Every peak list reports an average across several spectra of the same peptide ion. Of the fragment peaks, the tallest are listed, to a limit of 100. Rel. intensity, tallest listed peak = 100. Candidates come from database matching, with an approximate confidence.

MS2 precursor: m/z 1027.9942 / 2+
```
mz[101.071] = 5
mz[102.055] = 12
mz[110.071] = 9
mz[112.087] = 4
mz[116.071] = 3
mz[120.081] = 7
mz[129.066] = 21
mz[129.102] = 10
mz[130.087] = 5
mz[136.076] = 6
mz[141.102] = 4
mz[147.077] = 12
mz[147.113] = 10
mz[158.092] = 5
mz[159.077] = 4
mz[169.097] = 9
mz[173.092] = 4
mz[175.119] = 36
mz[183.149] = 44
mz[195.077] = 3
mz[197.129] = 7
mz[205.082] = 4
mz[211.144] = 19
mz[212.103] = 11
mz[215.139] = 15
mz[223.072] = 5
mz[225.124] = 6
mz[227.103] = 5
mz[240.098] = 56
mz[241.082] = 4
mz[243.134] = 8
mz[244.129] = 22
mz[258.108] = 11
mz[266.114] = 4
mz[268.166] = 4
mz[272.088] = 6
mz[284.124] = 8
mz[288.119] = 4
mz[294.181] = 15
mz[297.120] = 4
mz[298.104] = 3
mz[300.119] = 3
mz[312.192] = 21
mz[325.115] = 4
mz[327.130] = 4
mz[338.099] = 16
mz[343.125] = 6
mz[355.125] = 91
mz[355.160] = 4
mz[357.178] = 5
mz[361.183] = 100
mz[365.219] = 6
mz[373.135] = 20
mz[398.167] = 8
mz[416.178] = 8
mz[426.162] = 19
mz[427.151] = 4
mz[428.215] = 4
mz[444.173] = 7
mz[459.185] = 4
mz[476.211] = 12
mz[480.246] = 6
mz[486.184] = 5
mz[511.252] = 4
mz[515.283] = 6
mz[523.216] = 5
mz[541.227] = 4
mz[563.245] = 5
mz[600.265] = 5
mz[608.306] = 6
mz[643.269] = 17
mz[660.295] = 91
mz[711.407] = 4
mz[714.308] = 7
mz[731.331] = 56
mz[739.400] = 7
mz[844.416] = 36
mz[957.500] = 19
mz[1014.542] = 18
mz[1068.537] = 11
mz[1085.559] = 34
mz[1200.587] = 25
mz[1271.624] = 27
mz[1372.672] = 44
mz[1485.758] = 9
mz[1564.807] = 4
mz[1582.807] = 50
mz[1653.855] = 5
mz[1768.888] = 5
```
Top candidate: EQDAPITADQLLAPC[Carbamidomethyl]AGER
Confidence: 0.90
Mods: carbamidomethylation on C15
Explained intensity: 35%
Residues whose order the peaks leave open: E1-Q2, I6-A16, G17-E18
Fragment ions: 361.183 y3, 355.125 b3-H2O, 240.098 b2-H2O, 175.119 y1, 312.192 internal PIT, 373.135 b3, 426.162 b4-H2O, 294.181 internal PIT-H2O, 102.055 a1, 258.108 b2, 416.178 a4, 284.124 internal DAP, 444.173 b4, 101.071 immonium Q, 357.178 internal DQL, 158.092 y1-NH3, 523.216 b5-H2O, 428.215 internal ADQL, 541.227 b5, 241.082 b2-NH3, 112.087 immonium R-NH3, 427.151 b4-NH3, 288.119 internal TAD

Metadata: The sample is from Escherichia coli. Fragmentation method: HCD.